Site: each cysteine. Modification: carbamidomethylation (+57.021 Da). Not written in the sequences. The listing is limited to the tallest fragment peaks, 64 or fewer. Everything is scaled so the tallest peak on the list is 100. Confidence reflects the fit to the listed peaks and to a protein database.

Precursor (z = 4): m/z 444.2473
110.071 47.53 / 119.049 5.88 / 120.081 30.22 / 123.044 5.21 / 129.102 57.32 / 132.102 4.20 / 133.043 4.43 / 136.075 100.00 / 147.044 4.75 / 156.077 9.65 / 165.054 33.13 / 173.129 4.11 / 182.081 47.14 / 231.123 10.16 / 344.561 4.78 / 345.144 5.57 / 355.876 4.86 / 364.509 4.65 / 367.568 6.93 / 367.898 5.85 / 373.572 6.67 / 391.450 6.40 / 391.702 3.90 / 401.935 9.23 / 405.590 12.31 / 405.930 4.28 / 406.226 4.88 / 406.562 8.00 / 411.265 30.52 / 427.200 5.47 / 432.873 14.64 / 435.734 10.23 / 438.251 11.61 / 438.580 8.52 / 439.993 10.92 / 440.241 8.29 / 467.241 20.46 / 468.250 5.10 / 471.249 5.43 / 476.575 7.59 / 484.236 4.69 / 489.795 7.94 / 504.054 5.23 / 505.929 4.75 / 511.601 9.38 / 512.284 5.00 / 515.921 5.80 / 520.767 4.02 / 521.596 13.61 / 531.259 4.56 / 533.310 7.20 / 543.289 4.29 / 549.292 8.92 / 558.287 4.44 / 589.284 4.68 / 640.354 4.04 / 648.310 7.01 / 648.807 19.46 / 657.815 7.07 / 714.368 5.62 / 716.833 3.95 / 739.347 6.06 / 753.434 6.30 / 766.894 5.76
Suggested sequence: KISNEHSPKLQIRSH [good]
PTMs: none; Chemical formula: C76H128N26O23; Theoretical neutral mass: 1772.9646 Da; Explained intensity: 17%; Bonds covered: 7 of 14; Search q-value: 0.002; Taxon: Homo sapiens; Measured neutral mass: 1772.960 Da; Cleavage: one end was not made by the enzyme; Order taken from the database: S3-H6, P8-K9, Q11-S14
Fragment ions: 156.077 -> y1, 640.354 -> y5, 753.434 -> y6, 489.795 -> y8++, 533.310 -> y9++, 355.876 -> y9+++, 766.894 -> y13++, 511.601 -> y13+++, 549.292 -> y14+++, 439.993 -> prec-NH3++++, 110.071 -> imm H, 440.241 -> prec-NH3++++ M+1

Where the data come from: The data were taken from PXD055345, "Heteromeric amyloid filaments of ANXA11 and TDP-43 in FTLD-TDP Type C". The origin of the sample is Homo sapiens. Sarkosyl-insoluble filaments were extracted from cortex of individuals with FTLD-TDP Type C and analysed by chymotryptic peptide mass spectrometry. The aim was to identify the proteins that make up the filaments, including ANXA11 together with TDP-43. Runs are STAGE-tip peptide fractions from two individuals. Proteolysis was carried out with chymotrypsin. The mass spectrometer used was Q Exactive Plus, with HCD as the fragmentation method.